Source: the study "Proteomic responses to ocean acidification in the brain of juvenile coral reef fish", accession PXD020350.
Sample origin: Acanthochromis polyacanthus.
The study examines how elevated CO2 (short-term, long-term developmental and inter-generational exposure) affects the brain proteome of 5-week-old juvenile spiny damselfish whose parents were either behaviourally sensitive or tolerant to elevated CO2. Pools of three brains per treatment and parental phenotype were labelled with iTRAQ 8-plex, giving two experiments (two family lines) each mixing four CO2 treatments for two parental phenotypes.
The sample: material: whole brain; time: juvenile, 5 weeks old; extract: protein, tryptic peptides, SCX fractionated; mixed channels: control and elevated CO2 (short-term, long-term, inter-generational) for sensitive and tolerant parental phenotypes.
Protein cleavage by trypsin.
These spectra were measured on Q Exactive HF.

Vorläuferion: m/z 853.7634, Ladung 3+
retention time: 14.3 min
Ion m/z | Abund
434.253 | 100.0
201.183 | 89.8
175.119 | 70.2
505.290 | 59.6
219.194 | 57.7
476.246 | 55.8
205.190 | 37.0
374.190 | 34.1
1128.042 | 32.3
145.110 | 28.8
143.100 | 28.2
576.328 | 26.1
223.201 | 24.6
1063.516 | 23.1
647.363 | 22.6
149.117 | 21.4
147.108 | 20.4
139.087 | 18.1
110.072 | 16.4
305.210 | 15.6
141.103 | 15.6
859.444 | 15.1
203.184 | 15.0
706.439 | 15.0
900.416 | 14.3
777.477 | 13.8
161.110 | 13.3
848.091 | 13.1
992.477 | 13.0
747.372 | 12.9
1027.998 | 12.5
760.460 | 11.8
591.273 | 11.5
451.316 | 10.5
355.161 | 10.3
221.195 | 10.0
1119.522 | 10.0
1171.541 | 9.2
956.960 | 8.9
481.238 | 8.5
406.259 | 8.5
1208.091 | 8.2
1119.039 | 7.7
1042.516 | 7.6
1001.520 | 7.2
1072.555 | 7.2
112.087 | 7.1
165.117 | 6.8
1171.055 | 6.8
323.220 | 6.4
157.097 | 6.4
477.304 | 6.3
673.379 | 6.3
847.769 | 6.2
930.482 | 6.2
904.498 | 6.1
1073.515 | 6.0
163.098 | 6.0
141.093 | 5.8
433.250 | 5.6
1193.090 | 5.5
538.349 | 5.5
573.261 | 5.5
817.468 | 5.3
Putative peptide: (itraq8)-EAAALGSHGNSAVEVDRDTAER
ID confidence: 99%
Modified residues: an iTRAQ 8-plex tag on the N-terminus
Chemical formula: C97[13C]7H171N34[15N]O40
Precursor mass error: +2.2 ppm
Matched intensity: 48%
Cleavages seen: 12 of 21
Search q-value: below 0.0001
Protein: V-type proton ATPase subunit G (A0A3Q1H497)
Taxon: Acanthochromis polyacanthus
Neutral mass: 2558.268 Da
Residues whose order the peaks leave open: H8-E14, V15-D16, T19-E21
Peak labels: 110.072: immonium H | 112.087: immonium R-NH3 | 175.119: y1 | 305.210: intact tag | 374.190: y6^2 | 406.259: a1 | 434.253: b1 | 476.246: y4 | 477.304: a2 | 481.238: y8^2 | 505.290: b2 | 573.261: y5-H2O | 576.328: b3 | 591.273: y5 | 647.363: b4 | 747.372: y6 | 817.468: b6 | 848.091: prec-NH3^3 | 900.416: y17^2 | 904.498: b7 | 956.960: y18^2 | 992.477: y19^2 | 1027.998: y20^2 | 1042.516: b18^2 | 1063.516: y21^2 | 1193.090: b21^2